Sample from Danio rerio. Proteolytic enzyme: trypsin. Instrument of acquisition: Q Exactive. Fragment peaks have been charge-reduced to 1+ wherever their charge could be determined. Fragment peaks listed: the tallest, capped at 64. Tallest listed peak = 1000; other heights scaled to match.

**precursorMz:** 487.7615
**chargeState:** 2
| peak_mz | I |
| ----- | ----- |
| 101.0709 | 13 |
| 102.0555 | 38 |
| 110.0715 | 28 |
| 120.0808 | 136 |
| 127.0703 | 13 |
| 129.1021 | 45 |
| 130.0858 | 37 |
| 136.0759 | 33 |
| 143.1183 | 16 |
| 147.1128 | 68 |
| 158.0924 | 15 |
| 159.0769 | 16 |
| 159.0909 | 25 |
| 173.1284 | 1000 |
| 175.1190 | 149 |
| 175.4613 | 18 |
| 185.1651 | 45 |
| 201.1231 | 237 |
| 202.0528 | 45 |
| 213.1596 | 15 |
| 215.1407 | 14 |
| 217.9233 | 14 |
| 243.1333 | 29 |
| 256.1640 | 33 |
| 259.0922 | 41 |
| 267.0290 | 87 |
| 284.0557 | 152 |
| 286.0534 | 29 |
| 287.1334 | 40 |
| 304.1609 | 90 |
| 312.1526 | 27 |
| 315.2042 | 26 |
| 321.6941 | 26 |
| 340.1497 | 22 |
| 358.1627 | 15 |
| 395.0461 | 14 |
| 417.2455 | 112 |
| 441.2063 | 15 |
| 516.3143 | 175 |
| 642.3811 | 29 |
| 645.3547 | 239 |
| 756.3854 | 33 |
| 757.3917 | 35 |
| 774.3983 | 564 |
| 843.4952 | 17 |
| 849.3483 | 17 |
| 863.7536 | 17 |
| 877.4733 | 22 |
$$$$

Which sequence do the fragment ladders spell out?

For precursor m/z 487.7615 and charge 2+: neutral mass 973.508 Da.

Series: y; read from: C-terminus; start: water plus a proton (19.018):
y1 175.1190: +156.1012 = R
y2 304.1609: +129.0419 = E
y3 417.2455: +113.0846 = L/I
y4 516.3143: +99.0688 = V
y5 645.3547: +129.0404 = E
y6 774.3983: +129.0436 = E
Beyond the last y ion, up to the whole peptide (MH+): 200.12 = tentatively L/I + S, or T + V, order unknown

The steps fix [200.12 Da]EEVLER, where a mass stands for residues that they leave open. I and L are not distinguished.

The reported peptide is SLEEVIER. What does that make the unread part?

The gap of 200.12 is SL, calculated 200.116.
Total: 973.508 Da calculated, 973.508 Da from the precursor.

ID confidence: confident
Interpreted peaks: 102.0555 [imm. E], 158.0924 [y(1)-NH3+], 173.1284 [a(2)+], 175.1190 [y(1)+], 185.1651 [internal VI-CO], 201.1231 [b(2)+], 213.1596 [internal VI], 215.1407 [internal LE-CO], 243.1333 [internal LE], 259.0922 [internal EE], 287.1334 [y(2)-NH3+], 304.1609 [y(2)+], 312.1526 [b(3)-H2O+], 340.1497 [internal EEV-H2O], 358.1627 [internal EEV], 417.2455 [y(3)+], 516.3143 [y(4)+], 645.3547 [y(5)+], 756.3854 [y(6)-H2O+], 774.3983 [y(6)+]